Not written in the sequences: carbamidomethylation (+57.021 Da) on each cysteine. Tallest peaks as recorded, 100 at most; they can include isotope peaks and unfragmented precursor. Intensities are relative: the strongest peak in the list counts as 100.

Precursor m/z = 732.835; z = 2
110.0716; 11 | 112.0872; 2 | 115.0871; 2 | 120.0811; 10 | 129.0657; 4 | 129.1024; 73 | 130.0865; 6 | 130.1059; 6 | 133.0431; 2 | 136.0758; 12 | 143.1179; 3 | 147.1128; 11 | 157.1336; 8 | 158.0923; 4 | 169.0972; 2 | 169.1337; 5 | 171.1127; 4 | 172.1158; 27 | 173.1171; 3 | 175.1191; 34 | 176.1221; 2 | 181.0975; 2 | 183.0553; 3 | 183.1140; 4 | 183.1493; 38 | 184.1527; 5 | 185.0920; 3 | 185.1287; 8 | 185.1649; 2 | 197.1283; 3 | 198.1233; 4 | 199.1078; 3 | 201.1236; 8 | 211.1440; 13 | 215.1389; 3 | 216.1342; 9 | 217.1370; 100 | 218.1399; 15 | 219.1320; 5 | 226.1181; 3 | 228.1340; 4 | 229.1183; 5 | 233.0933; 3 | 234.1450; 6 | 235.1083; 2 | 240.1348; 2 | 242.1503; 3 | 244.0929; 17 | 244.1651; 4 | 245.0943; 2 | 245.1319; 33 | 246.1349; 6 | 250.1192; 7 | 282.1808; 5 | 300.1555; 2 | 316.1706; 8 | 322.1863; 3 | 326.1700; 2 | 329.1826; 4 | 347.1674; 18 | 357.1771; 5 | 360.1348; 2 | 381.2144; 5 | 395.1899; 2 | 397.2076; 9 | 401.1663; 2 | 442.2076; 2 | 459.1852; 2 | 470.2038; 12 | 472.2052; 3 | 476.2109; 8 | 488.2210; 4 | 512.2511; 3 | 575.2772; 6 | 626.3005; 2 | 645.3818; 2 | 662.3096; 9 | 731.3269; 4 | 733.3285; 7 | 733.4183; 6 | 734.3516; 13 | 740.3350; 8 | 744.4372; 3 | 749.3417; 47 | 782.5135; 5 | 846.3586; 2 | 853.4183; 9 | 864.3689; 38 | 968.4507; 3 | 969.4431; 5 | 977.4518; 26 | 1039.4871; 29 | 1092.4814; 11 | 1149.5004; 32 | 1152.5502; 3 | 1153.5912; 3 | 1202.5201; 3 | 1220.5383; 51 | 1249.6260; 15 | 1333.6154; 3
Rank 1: MLAGDLDSSVEGDR
Probability correct: 0.99
PTMs: none; Chemical formula: C58H97N17O25S; Share of listed intensity explained: 54%; Bonds covered: 12 of 13; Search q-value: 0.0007; Precursor neutral mass: 1463.655 Da; Order not fixed by the main ion series: G12-D13
Labelled peaks: 112.0872 imm R-NH3 | 129.0657 AG internal | 157.1336 LA-CO internal | 158.0923 y1-NH3 | 175.1191 y1 | 176.1221 y1 M+1 | 185.1287 LA internal | 201.1236 DL-CO internal | 217.1370 a2 | 218.1399 a2 M+1 | 229.1183 DL internal | 242.1503 LAG internal | 244.0929 AGD internal | 245.0943 AGD internal M+1 | 245.1319 b2 | 246.1349 b2 M+1 | 316.1706 b3 | 347.1674 y3 | 357.1771 LAGD internal | 401.1663 GDLD internal | 459.1852 y4-NH3 | 470.2038 b5-H2O | 476.2109 y4 | 488.2210 b5 | 575.2772 y5 | 662.3096 y6 | 749.3417 y7 | 846.3586 y8-H2O | 864.3689 y8 | 977.4518 y9 | 1092.4814 y10 | 1149.5004 y11 | 1202.5201 y12-H2O | 1220.5383 y12 | 1333.6154 y13

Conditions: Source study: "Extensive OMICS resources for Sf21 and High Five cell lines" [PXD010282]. Organisms in this study: Spodoptera frugiperda and Trichoplusia ni. Conditions of this sample: strain: Sf21; material: cells; extract: tryptic peptides, high pH reversed-phase prefractionated; method: MaxQuant Andromeda peak list, HCD FTMS. Digestion enzyme: trypsin. The software merged each recognised isotope cluster into one peak at charge 1.